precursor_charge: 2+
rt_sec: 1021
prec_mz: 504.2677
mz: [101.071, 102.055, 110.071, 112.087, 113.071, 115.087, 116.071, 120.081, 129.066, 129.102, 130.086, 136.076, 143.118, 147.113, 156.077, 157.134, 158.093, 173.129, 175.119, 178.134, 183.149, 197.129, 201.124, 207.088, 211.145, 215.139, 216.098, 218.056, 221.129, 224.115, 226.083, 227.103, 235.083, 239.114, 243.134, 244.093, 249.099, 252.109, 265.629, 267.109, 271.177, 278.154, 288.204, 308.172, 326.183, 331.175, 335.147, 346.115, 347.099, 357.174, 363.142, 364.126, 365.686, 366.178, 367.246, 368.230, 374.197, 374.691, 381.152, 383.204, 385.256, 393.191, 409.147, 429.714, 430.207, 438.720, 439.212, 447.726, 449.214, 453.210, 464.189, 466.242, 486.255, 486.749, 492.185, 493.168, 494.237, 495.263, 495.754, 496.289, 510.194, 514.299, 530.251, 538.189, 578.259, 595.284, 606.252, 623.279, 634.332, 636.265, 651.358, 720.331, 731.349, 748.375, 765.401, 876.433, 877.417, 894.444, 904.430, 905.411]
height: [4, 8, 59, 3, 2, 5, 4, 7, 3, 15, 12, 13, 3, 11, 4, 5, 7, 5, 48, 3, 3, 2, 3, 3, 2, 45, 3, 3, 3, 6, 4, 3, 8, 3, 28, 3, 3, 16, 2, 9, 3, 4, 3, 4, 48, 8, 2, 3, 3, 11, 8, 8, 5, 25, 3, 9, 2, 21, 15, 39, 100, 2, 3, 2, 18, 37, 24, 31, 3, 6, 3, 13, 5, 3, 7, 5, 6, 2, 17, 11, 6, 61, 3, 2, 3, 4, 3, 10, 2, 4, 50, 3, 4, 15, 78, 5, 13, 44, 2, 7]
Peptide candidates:
#1 IENHEPLR (confidence 99%)
Formula: C43H70N14O14; Calculated mass: 1006.5196 Da; Explained intensity: 78%; Bond coverage: 7 of 7; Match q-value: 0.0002; Neutral mass: 1006.521 Da; Specificity: one end was not made by the enzyme; Residues whose order the peaks leave open: none
Explained peaks:
y1 175.119
y2 288.204
y3 385.256
y4 514.299
y5 651.358
y5++ 326.183
y6 765.401
y6++ 383.204
y7 894.444
y7++ 447.726
b2 243.134
b3 357.174
b4 494.237
b5 623.279
b6 720.331
y1-NH3 158.093
y2-NH3 271.177
y3-H2O 367.246
y3-NH3 368.230
y4-H2O 496.289
y5-NH3 634.332
y6-NH3 748.375
y6-H2O++ 374.197
y6-NH3++ 374.691
y7-H2O 876.433
y7-NH3 877.417
y7-H2O++ 438.720
y7-NH3++ 439.212
b5-NH3 606.252
a2 215.139
a4 466.242
a5 595.284
p-H2O++ 495.263
p-NH3++ 495.754
int PL-CO 183.149
int PL 211.145
int EN-CO 216.098
int NH-CO 224.115
int EN-H2O 226.083
int EP 227.103
int HE-CO 239.114
int EN 244.093
int HE-H2O 249.099
int NH 252.109
int HE 267.109
int ENH-H2O 363.142
int ENH 381.152
int ENHE 510.194
imm. E 102.055
imm. H 110.071
imm. R-NH3 112.087

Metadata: The digestion used trypsin. The peptide ions were fragmented by HCD.